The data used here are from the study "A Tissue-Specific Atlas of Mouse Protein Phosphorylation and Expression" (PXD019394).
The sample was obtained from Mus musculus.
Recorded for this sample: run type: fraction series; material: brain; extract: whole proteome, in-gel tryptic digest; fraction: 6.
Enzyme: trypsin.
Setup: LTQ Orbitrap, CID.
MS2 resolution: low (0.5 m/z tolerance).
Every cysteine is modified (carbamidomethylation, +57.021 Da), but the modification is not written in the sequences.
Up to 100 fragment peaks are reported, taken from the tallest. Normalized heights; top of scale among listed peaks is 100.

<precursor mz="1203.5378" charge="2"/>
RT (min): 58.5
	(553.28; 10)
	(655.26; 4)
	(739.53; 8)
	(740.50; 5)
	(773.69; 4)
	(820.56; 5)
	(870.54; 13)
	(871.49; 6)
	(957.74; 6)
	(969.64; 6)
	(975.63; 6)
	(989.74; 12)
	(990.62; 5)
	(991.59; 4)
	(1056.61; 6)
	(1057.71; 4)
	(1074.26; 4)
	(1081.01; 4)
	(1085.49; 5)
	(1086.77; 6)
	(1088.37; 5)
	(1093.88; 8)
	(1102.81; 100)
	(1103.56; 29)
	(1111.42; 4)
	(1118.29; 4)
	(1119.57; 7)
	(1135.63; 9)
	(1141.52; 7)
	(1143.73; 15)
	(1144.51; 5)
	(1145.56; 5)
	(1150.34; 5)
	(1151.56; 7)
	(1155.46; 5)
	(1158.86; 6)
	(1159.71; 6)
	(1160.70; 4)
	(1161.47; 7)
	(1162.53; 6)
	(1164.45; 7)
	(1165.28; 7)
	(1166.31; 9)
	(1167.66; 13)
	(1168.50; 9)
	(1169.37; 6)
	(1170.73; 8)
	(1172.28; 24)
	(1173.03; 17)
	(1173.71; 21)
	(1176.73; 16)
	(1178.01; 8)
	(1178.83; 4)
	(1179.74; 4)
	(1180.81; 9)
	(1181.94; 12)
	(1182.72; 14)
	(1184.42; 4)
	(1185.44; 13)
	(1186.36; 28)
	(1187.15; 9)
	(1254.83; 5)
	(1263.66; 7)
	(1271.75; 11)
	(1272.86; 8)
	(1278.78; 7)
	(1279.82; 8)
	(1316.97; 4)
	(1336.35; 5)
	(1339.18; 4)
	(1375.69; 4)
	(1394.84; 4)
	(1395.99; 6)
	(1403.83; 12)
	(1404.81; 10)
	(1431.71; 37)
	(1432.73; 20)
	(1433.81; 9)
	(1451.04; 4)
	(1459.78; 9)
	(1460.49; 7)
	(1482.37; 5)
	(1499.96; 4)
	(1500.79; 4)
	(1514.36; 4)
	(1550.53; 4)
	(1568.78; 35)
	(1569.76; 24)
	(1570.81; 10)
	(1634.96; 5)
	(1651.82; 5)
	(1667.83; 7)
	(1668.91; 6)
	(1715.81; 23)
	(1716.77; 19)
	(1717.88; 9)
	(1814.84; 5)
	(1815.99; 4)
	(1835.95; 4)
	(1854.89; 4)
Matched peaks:
553.28 → y_4
739.53 → y_6 +SV
870.54 → y_7 +M
969.64 → y_8 +V
1056.61 → y_9 +S
1143.73 → y_10 +S
1271.75 → y_11 +Q
1431.71 → y_12 +C
1568.78 → y_13 +H
1715.81 → y_14 +F
1814.84 → y_15 +V
989.74 → y_16^2 +Y
1102.81 → y_18^2 +PE
975.63 → b_8
1135.63 → b_9 +C
1263.66 → b_10 +Q
1667.83 → b_14
820.56 → b_7-18
1835.95 → b_16-18
740.50 → y_6 iso1
871.49 → y_7 iso1
1057.71 → y_9 iso1
1272.86 → y_11 iso1
1432.73 → y_12 iso1
1569.76 → y_13 iso1
1668.91 → b_14 iso1
1716.77 → y_14 iso1
1815.99 → y_15 iso1
Plausible peptides:
- TTPEYVFHCQSSVMSVCFAR	99%
Theoretical neutral mass: 2405.0603 Da | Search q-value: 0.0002 | Protein: Cytoplasmic dynein 1 intermediate chain 1 (Dync1i1, O88485) | Species: Mus musculus | Neutral mass: 2405.061 Da | Stretches of unproven order: P3-E4, S15-V16, C17-R20